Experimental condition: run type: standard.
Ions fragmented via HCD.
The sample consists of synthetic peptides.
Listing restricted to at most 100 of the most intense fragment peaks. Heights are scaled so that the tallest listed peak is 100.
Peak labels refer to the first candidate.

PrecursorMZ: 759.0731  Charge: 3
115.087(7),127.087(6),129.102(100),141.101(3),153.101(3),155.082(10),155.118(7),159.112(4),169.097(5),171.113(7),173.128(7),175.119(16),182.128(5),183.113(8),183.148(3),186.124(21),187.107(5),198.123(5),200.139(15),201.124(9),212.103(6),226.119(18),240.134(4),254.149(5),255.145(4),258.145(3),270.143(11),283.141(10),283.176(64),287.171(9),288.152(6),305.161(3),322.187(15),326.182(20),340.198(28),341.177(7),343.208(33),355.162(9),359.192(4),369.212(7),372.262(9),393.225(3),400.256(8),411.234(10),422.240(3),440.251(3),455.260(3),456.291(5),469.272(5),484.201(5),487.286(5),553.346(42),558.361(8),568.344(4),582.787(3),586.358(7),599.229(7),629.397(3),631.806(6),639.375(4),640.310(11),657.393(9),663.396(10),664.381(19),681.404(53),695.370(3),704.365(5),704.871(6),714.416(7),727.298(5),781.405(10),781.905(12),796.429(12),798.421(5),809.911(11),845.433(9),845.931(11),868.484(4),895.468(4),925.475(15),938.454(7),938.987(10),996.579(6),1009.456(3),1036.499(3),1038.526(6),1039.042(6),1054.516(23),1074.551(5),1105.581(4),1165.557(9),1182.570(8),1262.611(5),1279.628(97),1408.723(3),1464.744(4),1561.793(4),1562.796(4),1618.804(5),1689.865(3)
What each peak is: int(GP-CO) 127.087, int(PA-CO) 141.101, int(GP) 155.082, int(SV-CO) 159.112, int(PA) 169.097, int(VA) 171.113, int(SL-CO) 173.128, y1 175.119, b2-H2O 182.128, b2-NH3 183.113, int(GK) 186.124, int(SV) 187.107, int(PQ-CO) 198.123, b2 200.139, int(SL) 201.124, int(GPG) 212.103, int(PQ) 226.119, int(SVA-H2O) 240.134, int(SVA) 258.145, b3-NH3 270.143, int(AGPG) 283.141, int(PGK) 283.176, b3 287.171, y3-NH3 326.182, int(GPGK) 340.198, y3 343.208, int(PQE) 355.162, int(ASLS) 359.192, a4 372.262, b4 400.256, int(GKPQ) 411.234, y4 456.291, b5-H2O 469.272, int(PQEE) 484.201, b5 487.286, y5 553.346, a6 558.361, b6-H2O 568.344, y10-H2O++ 582.787, b6 586.358, int(PQEED) 599.229, a7 629.397, y11-NH3++ 631.806, b7-H2O 639.375, y11++ 640.310, b7 657.393, y6-NH3 664.381, y6 681.404, y12++ 704.365, y12++ M+1 704.871, b8 714.416, y14++ 781.405, y14++ M+1 781.905, y7 796.429, y15++ 809.911, y16++ 845.433, y16++ M+1 845.931, b10 868.484, y8 925.475, b11 996.579, y9-H2O 1036.499, y20++ 1038.526, y9 1054.516, y10-NH3 1165.557, y10 1182.570, y11-NH3 1262.611, y11 1279.628, y13 1464.744, y14 1561.793, y14 M+1 1562.796, y15 1618.804, y16 1689.865
Plausible peptides: {"KASLSVAGPGKPQEEDQPLPAR": "high"}
Precursor error: +0.3 ppm | Bond coverage: 19 of 21 | Order taken from the database: K1-A2, P20-A21